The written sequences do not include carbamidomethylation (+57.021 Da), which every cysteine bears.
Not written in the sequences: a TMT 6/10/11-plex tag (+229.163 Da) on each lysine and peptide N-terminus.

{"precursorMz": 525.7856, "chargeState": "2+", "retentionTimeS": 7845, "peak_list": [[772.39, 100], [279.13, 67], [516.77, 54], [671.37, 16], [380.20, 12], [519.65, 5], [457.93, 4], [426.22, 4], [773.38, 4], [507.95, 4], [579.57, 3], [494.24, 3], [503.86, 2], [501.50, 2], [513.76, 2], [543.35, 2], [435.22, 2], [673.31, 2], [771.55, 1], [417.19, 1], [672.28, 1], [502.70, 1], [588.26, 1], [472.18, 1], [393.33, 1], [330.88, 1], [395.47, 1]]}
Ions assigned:
y2 +PY	279.13
y3 +T	380.20
b5	671.37
b6 +T	772.39
p-H2O++	516.77
b5 M+1	672.28
b6 M+1	773.38
Candidate: EIAGATPY
Conf.: very likely
PTMs: only the fixed ones | Calculated monoisotopic mass: 1049.5596 Da | Precursor error: -2.8 ppm | Explained intensity: 86% | Bonds covered: 2 of 7 | Measured neutral mass: 1049.557 Da | Peptide ends: one end was not made by the enzyme

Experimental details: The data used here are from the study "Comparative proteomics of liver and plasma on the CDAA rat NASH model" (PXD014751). Organism of origin: Rattus norvegicus. The sample: strain: Han Wistar (RjHan:WI); time: 12 weeks on diet; diet: CDAA and CSAA animals mixed in one TMT plex. Cleaved with trypsin. Fragmentation was carried out by CID, with Orbitrap Fusion Lumos as the instrument. Fragment masses are of low resolution, good to about 0.5 m/z.